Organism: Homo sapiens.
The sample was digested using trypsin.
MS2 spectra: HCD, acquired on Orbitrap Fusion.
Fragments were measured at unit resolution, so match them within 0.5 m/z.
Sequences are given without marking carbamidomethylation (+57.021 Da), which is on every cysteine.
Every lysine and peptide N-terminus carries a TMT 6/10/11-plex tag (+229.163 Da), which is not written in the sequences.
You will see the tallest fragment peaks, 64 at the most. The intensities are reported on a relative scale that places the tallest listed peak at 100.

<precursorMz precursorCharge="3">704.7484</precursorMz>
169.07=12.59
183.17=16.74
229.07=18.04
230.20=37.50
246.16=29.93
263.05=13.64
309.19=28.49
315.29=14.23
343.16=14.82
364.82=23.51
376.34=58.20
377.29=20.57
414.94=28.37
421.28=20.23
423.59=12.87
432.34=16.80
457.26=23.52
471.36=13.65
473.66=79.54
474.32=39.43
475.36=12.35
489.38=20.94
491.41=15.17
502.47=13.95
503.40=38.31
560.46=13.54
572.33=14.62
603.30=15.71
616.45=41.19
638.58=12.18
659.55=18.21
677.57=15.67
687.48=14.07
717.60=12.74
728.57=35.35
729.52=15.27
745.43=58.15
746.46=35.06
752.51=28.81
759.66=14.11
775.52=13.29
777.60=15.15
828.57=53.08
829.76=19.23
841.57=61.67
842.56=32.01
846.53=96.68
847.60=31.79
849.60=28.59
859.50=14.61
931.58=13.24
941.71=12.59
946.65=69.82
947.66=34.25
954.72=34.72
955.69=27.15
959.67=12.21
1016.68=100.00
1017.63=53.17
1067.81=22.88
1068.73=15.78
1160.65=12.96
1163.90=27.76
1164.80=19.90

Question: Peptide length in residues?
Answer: Its length is 14 residues.

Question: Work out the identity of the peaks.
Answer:
| m/z | ion |
|---|---|
| 376.34 | y1 +K |
| 491.41 | y2 +D |
| 638.58 | y3 +F |
| 752.51 | y4 +N |
| 849.60 | y5 +P |
| 946.65 | y6 +P |
| 503.40 | b2 +LC |
| 728.57 | b4 +PQ |
| 841.57 | b5 +L |
| 954.72 | b6 +I |
| 1067.81 | b7 +I |
| 315.29 | a1 |
| 377.29 | y1 13C |
| 729.52 | b4 13C |
| 842.56 | b5 13C |
| 947.66 | y6 13C |
| 955.69 | b6 13C |
| 1068.73 | b7 13C |

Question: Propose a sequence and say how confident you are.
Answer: LCPQLIIVPPNFDK (99%)

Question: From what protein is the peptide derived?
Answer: DNA polymerase kappa (POLK, Q9UBT6), residues 160 to 173.

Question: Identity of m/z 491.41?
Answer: Ion: y2. m/z: 491.41. Corresponds to the last 2 residues (DK), charge 1+.

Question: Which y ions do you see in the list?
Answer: y1, y2, y3, y4, y5 and y6.